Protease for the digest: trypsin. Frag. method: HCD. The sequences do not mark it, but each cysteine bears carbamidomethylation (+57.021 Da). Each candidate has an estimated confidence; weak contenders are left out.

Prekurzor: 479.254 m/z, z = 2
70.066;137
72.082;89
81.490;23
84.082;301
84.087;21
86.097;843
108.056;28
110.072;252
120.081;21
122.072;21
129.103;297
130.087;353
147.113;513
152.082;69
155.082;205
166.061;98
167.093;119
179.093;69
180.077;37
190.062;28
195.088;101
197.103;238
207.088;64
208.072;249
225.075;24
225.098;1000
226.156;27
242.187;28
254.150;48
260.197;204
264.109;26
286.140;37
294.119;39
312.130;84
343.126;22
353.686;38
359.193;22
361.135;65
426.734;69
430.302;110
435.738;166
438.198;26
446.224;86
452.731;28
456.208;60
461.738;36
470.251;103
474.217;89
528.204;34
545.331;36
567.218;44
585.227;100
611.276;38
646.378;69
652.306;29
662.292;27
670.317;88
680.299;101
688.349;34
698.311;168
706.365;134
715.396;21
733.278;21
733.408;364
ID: SHSTDGLIK - near certain
Chemical formula: C40H68N12O15; Calculated monoisotopic mass: 956.4927 Da; Matched intensity: 73%; Backbone bonds with an ion: 8 of 8; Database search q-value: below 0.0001; Order taken from the database: none
Fragment ions:
84.082 imm K-NH3
86.097 imm L/I
110.072 imm H
129.103 y1-H2O
130.087 y1-NH3
147.113 y1
197.103 a2
207.088 b2-H2O
225.098 b2
242.187 y2-H2O
260.197 y2
286.140 int. DGL
294.119 b3-H2O
312.130 b3
361.135 int. STDG
426.734 y8-H2O 2+
430.302 y4
435.738 y8 2+
470.251 p-H2O 2+
528.204 b5
545.331 y5
567.218 b6-H2O
585.227 b6
646.378 y6
670.317 a7
680.299 b7-H2O
698.311 b7
715.396 y7-H2O
733.408 y7